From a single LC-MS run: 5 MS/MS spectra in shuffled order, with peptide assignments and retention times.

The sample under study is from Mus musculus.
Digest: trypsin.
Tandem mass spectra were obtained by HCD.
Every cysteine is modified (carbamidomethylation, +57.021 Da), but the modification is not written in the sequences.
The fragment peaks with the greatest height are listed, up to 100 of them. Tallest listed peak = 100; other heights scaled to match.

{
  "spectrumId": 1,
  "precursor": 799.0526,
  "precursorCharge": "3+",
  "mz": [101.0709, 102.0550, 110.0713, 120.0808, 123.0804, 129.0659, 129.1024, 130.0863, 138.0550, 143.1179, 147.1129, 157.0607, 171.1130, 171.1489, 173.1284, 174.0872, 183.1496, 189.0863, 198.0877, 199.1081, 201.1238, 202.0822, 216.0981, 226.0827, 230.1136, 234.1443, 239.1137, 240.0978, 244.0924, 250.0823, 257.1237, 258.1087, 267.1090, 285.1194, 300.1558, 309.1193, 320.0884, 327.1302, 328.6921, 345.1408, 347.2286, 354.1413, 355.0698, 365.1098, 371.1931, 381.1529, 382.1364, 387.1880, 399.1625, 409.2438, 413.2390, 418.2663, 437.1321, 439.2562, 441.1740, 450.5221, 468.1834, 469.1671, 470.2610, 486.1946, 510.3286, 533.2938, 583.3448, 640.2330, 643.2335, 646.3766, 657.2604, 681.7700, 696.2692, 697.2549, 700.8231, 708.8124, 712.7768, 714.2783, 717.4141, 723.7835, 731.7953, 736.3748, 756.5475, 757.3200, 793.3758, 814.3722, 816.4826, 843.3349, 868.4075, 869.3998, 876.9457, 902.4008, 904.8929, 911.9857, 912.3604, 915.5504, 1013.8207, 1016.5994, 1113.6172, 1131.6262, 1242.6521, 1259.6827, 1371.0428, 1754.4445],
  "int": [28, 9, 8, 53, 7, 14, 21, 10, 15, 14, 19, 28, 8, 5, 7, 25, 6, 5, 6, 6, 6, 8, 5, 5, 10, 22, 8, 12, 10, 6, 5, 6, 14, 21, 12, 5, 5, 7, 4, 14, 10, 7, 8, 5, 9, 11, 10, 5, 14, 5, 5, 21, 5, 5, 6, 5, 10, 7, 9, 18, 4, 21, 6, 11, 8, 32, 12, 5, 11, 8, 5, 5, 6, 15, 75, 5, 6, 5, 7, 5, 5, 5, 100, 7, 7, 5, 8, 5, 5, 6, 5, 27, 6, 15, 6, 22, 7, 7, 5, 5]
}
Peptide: (+27.99)-QQNSNGGFSSTQDTVVALDALSK 85%
Explained peaks: 101.0709 (immonium Q) | 120.0808 (immonium F) | 129.0659 (a1) | 129.1024 (y1-H2O) | 130.0863 (y1-NH3) | 143.1179 (int. VA-CO) | 147.1129 (y1) | 157.0607 (b1) | 171.1130 (int. VA) | 174.0872 (int. NS-CO) | 189.0863 (int. ST) | 201.1238 (y4-NH3^2+) | 202.0822 (int. NS) | 216.0981 (int. QD-CO) | 230.1136 (int. TQ) | 234.1443 (y2) | 244.0924 (int. QD) | 257.1237 (a2) | 267.1090 (b2-H2O) | 285.1194 (b2) | 300.1558 (int. ALD) | 327.1302 (int. TQD-H2O) | 345.1408 (int. TQD) | 347.2286 (y3) | 371.1931 (int. ALDA) | 381.1529 (b3-H2O) | 382.1364 (b3-NH3) | 387.1880 (int. DALS) | 399.1625 (b3) | 413.2390 (int. LDAL) | 418.2663 (y4) | 468.1834 (b4-H2O) | 469.1671 (b4-NH3) | 486.1946 (b4) | 533.2938 (y5) | 640.2330 (b6-NH3) | 646.3766 (y6) | 657.2604 (b6) | 696.2692 (b7-H2O) | 697.2549 (b7-NH3) | 714.2783 (b7) | 717.4141 (y7) | 793.3758 (precursor-NH3^3+) | 816.4826 (y8) | 843.3349 (b8-H2O) | 915.5504 (y9) | 1016.5994 (y10) | 1113.6172 (y11-H2O) | 1131.6262 (y11) | 1242.6521 (y12-NH3) | 1259.6827 (y12)
tR = 57.5 min

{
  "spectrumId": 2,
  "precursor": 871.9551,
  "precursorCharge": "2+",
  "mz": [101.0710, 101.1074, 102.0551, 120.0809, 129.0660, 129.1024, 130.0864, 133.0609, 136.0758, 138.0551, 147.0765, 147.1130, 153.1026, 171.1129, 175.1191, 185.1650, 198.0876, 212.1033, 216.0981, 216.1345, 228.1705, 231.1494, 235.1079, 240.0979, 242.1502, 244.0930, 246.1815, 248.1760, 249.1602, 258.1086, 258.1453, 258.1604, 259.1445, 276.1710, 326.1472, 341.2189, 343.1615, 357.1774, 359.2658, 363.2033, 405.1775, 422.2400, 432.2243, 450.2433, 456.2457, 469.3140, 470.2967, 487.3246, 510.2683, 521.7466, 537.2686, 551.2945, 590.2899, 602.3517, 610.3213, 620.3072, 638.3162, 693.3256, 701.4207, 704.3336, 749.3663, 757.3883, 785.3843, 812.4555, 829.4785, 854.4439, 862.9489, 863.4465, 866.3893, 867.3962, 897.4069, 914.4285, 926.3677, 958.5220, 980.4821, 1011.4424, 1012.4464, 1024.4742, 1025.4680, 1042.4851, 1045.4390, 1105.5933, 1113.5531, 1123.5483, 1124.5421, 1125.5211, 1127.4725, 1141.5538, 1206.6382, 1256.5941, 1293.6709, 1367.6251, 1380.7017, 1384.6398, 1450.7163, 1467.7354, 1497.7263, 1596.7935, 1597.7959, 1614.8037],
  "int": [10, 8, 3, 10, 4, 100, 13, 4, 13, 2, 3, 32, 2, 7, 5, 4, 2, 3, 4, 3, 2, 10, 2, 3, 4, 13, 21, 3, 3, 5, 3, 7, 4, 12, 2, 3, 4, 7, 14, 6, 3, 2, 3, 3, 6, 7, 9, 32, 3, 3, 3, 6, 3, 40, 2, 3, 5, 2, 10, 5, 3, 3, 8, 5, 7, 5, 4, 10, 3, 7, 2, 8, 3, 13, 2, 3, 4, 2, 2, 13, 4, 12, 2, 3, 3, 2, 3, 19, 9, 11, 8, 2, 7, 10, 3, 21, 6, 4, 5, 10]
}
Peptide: KFSSSTFEQVN(+0.98)QLVK 99%
Explained peaks: 101.0710 (immonium Q) | 101.1074 (a1) | 102.0551 (immonium E) | 120.0809 (immonium F) | 129.1024 (y1-H2O) | 130.0864 (y1-NH3) | 147.1130 (y1) | 216.0981 (int. N(+0.98)Q-CO) | 228.1705 (y2-H2O) | 235.1079 (int. FS) | 240.0979 (int. EQ-H2O) | 242.1502 (int. QL) | 244.0930 (int. N(+0.98)Q) | 246.1815 (y2) | 248.1760 (a2) | 258.1086 (int. EQ) | 258.1604 (b2-H2O) | 259.1445 (b2-NH3) | 276.1710 (b2) | 341.2189 (int. QLV) | 343.1615 (int. QVN(+0.98)) | 357.1774 (int. EQV) | 359.2658 (y3) | 363.2033 (b3) | 405.1775 (int. FEQ) | 432.2243 (b4-H2O) | 456.2457 (int. VN(+0.98)QL) | 469.3140 (y4-H2O) | 470.2967 (y4-NH3) | 487.3246 (y4) | 521.7466 (b9^2+) | 537.2686 (b5) | 602.3517 (y5) | 610.3213 (a6) | 620.3072 (b6-H2O) | 638.3162 (b6) | 701.4207 (y6) | 749.3663 (b13^2+) | 757.3883 (a7) | 785.3843 (b7) | 812.4555 (y7-NH3) | 829.4785 (y7) | 862.9489 (precursor-H2O^2+) | 863.4465 (precursor-NH3^2+) | 897.4069 (b8-NH3) | 914.4285 (b8) | 958.5220 (y8) | 1024.4742 (b9-H2O) | 1025.4680 (b9-NH3) | 1042.4851 (b9) | 1105.5933 (y9) | 1113.5531 (a10) | 1123.5483 (b10-H2O) | 1124.5421 (b10-H2O iso1) | 1141.5538 (b10) | 1206.6382 (y10) | 1293.6709 (y11) | 1367.6251 (b12-NH3) | 1380.7017 (y12) | 1384.6398 (b12) | 1450.7163 (y13-NH3) | 1467.7354 (y13) | 1497.7263 (b13) | 1596.7935 (b14) | 1597.7959 (b14 iso1) | 1614.8037 (y14)
tR = 29.7 min

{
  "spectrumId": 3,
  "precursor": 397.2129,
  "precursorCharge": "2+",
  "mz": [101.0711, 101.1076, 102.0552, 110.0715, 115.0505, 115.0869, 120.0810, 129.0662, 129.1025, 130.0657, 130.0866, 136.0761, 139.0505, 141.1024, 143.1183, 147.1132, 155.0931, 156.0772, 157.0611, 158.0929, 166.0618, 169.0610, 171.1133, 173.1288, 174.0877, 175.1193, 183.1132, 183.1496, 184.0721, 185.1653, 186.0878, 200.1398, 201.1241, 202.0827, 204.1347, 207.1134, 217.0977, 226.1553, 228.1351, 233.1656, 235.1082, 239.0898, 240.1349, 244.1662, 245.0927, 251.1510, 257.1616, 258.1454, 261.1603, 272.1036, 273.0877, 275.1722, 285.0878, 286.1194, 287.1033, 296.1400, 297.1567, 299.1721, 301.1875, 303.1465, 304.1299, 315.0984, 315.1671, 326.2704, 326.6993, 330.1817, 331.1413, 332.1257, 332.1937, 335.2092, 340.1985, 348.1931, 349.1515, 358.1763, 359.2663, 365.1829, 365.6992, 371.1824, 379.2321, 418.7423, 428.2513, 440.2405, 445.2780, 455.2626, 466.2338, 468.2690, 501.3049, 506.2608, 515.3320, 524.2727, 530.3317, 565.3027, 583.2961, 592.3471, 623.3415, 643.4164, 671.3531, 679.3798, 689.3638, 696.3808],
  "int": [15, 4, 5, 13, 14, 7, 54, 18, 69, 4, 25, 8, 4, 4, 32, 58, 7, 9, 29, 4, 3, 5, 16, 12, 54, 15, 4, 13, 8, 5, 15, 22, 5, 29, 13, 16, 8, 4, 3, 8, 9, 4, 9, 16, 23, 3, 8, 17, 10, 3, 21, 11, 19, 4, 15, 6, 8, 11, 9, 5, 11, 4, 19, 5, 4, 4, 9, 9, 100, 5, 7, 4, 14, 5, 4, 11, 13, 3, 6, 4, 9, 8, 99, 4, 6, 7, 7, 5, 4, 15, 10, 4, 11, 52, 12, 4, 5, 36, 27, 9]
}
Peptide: NSFLGQK 99%
Explained peaks: 101.0711 (immonium Q) | 101.1076 (immonium K) | 120.0810 (immonium F) | 129.1025 (y1-H2O) | 130.0866 (y1-NH3) | 143.1183 (int. LG-CO) | 147.1132 (y1) | 158.0929 (int. GQ-CO) | 171.1133 (int. LG) | 174.0877 (a2) | 184.0721 (b2-H2O) | 186.0878 (int. GQ) | 202.0827 (b2) | 207.1134 (int. SF-CO) | 217.0977 (int. SF-H2O) | 233.1656 (int. FL-CO) | 235.1082 (int. SF) | 257.1616 (y2-H2O) | 258.1454 (y2-NH3) | 261.1603 (int. FL) | 275.1722 (y2) | 299.1721 (int. LGQ) | 315.1671 (y3-NH3) | 330.1817 (int. SFL-H2O) | 331.1413 (b3-H2O) | 332.1257 (b3-NH3) | 332.1937 (y3) | 348.1931 (int. SFL) | 349.1515 (b3) | 428.2513 (y4-NH3) | 445.2780 (y4) | 592.3471 (y5) | 679.3798 (y6)
tR = 17.2 min

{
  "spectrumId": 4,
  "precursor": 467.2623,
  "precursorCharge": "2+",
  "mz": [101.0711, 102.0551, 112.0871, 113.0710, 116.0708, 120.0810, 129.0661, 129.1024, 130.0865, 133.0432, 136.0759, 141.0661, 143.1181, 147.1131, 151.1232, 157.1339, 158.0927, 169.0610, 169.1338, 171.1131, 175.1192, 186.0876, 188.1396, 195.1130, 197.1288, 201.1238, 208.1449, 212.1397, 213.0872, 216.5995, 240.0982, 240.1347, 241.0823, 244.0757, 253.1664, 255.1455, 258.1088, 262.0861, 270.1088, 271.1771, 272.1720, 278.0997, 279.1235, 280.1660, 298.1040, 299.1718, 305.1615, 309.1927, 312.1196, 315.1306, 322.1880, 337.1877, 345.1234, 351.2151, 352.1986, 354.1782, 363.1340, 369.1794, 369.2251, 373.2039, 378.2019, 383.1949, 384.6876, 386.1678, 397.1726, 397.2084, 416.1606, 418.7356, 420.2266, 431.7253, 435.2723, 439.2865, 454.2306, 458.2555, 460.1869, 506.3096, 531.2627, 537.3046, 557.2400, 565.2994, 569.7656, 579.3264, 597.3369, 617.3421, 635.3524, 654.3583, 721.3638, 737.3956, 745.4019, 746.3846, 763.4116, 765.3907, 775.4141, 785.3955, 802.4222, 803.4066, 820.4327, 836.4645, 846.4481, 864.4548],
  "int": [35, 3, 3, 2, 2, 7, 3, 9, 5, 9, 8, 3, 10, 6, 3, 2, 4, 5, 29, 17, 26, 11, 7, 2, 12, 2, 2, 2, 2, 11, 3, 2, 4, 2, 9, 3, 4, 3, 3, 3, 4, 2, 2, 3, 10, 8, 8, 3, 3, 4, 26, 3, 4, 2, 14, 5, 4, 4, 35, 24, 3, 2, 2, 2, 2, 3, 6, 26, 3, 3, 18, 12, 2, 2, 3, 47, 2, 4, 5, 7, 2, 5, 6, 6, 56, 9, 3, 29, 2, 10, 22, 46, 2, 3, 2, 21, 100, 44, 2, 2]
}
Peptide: LGQEAIFR 99%
Explained peaks: 101.0711 (immonium Q) | 102.0551 (immonium E) | 112.0871 (immonium R-NH3) | 120.0810 (immonium F) | 143.1181 (a2) | 158.0927 (y1-NH3) | 171.1131 (b2) | 175.1192 (y1) | 186.0876 (int. GQ) | 240.0982 (int. QE-H2O) | 258.1088 (int. QE) | 271.1771 (a3) | 299.1718 (b3) | 305.1615 (y2-NH3) | 315.1306 (int. GQE) | 322.1880 (y2) | 373.2039 (y6-H2O^2+) | 386.1678 (int. GQEA) | 435.2723 (y3) | 458.2555 (precursor-H2O^2+) | 506.3096 (y4) | 617.3421 (y5-H2O) | 635.3524 (y5) | 745.4019 (y6-H2O) | 746.3846 (y6-NH3) | 763.4116 (y6) | 802.4222 (y7-H2O) | 803.4066 (y7-NH3) | 820.4327 (y7)
tR = 27.2 min

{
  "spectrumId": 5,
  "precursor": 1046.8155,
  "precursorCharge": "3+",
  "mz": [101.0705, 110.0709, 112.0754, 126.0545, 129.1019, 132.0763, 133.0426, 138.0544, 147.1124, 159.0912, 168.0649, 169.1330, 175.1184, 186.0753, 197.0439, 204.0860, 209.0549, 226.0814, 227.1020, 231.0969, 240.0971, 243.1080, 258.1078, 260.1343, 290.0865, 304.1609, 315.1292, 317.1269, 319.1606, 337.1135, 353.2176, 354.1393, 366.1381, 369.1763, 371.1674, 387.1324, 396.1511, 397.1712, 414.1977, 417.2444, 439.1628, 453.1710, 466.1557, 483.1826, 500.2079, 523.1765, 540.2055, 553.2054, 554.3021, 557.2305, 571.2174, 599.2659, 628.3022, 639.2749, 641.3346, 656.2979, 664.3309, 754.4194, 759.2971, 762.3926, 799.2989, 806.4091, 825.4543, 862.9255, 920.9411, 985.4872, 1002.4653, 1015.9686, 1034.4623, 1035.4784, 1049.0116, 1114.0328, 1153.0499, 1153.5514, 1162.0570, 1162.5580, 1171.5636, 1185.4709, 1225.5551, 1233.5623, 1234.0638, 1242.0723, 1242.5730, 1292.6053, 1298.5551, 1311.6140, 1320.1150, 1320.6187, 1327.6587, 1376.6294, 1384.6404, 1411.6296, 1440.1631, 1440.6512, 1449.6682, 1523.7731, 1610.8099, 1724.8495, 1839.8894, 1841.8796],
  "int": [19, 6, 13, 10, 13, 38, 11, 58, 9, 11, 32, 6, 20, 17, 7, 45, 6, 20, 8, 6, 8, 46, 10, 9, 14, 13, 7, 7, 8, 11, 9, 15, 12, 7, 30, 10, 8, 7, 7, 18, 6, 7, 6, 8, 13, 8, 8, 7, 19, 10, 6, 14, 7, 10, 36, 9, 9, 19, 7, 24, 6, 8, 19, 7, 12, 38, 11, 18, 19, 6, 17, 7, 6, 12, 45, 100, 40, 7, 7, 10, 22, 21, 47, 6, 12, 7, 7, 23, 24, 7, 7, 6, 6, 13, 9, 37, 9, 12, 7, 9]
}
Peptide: NQQEGVCPEGSIDNSPVK(+27.99)WCALSHLER 90%
Explained peaks: 101.0705 (immonium Q) | 110.0709 (immonium H) | 133.0426 (immonium C(cam)) | 159.0912 (immonium W) | 175.1184 (y1) | 226.0814 (b2-NH3) | 227.1020 (int. PE) | 240.0971 (int. QE-H2O) | 243.1080 (b2) | 258.1078 (int. QE) | 304.1609 (y2) | 315.1292 (int. QEG) | 317.1269 (int. GVC) | 353.2176 (int. PVK(+27.99)) | 354.1393 (b3-NH3) | 371.1674 (b3) | 387.1324 (int. CPE) | 414.1977 (int. QEGV) | 417.2444 (y3) | 483.1826 (b4-NH3) | 500.2079 (b4) | 540.2055 (b5-NH3) | 554.3021 (y4) | 557.2305 (b5) | 599.2659 (int. PEGSID) | 628.3022 (a6) | 639.2749 (b6-NH3) | 641.3346 (y5) | 656.2979 (b6) | 664.3309 (y10^2+) | 754.4194 (y6) | 762.3926 (y12^2+) | 799.2989 (b7-NH3) | 825.4543 (y7) | 862.9255 (y14^2+) | 985.4872 (y8) | 1049.0116 (y18^2+) | 1153.0499 (y20-H2O^2+) | 1153.5514 (y9-H2O) | 1162.0570 (y20^2+) | 1162.5580 (y20^2+ iso1) | 1171.5636 (y9) | 1233.5623 (y21-NH3^2+) | 1234.0638 (y21-NH3^2+ iso1) | 1242.0723 (y21^2+) | 1242.5730 (y21^2+ iso1) | 1311.6140 (y23-NH3^2+) | 1320.1150 (y23^2+) | 1327.6587 (y10) | 1384.6404 (y24^2+) | 1440.1631 (y25-NH3^2+) | 1523.7731 (y12) | 1610.8099 (y13) | 1724.8495 (y14) | 1839.8894 (y15)
tR = 48.2 min